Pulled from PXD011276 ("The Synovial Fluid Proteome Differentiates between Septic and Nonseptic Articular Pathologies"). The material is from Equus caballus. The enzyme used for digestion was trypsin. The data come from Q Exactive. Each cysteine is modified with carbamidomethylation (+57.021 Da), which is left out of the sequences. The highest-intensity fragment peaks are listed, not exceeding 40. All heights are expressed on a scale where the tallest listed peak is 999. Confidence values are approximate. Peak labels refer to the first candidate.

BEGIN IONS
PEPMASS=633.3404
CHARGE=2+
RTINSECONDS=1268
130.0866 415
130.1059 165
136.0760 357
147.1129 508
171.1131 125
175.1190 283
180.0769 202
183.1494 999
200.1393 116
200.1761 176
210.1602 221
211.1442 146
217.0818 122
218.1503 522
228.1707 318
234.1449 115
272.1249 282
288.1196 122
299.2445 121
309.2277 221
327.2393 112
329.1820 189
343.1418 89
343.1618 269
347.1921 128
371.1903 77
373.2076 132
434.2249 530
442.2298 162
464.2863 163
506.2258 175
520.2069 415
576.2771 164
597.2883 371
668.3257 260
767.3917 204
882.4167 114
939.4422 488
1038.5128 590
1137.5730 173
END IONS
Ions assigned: 1038.51 = y10; 434.22 = y4; 218.15 = y2; 147.11 = y1; 939.44 = y9; 130.09 = y1-NH3; 597.29 = y5; 136.08 = immonium Y; 228.17 = b2; 272.12 = int(VGD); 343.16 = int(GDVA); 668.33 = y6; 309.23 = b3-H2O; 210.16 = b2-H2O; 767.39 = y7; 329.18 = y3-H2O; 200.18 = a2; 1137.57 = y11; 211.14 = b2-NH3; 347.19 = y3; 171.11 = int(VA); 217.08 = int(SE); 288.12 = int(SEA); 299.24 = a3; 200.14 = y2-H2O; 882.42 = y8; 327.24 = b3; 371.19 = int(VVGD)
Hits:
  KVVGDVAYSEAK (0.99)
Monoisotopic mass: 1264.6663 Da
Error: -0.1 ppm
Share of listed intensity explained: 70%
Order not shown by the fragments: none